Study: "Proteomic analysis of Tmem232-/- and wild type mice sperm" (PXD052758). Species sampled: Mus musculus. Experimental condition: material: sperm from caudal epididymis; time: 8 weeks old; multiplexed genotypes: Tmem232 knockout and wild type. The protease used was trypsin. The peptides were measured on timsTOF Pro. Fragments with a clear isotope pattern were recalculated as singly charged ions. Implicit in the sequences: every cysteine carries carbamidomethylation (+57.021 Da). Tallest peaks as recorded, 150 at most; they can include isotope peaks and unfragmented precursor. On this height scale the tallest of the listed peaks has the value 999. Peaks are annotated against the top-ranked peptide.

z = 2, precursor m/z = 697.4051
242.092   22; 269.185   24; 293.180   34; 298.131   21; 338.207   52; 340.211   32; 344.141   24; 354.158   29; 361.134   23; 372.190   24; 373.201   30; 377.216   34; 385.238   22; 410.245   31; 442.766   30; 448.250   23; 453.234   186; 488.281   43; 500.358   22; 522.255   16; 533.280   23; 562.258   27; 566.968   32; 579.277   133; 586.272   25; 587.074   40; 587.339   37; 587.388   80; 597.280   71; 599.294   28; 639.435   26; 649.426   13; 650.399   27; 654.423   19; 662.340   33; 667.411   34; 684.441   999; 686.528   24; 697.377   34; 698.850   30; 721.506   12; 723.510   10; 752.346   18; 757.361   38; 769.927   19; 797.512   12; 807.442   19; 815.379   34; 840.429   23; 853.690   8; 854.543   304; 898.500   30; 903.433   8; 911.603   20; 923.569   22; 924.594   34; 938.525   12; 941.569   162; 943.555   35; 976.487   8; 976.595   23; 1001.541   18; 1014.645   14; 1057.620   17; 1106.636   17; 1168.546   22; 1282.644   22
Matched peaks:
- 500.358: y4
- 587.388: y5 +S
- 684.441: y6 +P
- 797.512: y7 +L
- 854.543: y8 +G
- 941.569: y9 +S
- 338.207: b3 +[Gln->pyro-Glu]-QLL
- 453.234: b4 +D
- 597.280: b6 +SG
- 667.411: y6-NH3
- 923.569: y9-H2O
- 522.255: b5-H2O
- 579.277: b6-H2O
First choice: [Gln->pyro-Glu]-QLLDSGLPSLLVR - confident
Chemical formula: C63H108N16O19; Calculated mass: 1392.7977 Da; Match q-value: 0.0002; Protein match: Dual E2 ubiquitin-conjugating enzyme/E3 ubiquitin-protein ligase BIRC6 (Birc6, O88738); Location: 3648-3660; Protein's organism: Mus musculus; Observed mass: 1392.796 Da; Residues whose order the peaks leave open: Q1-L3, L10-R13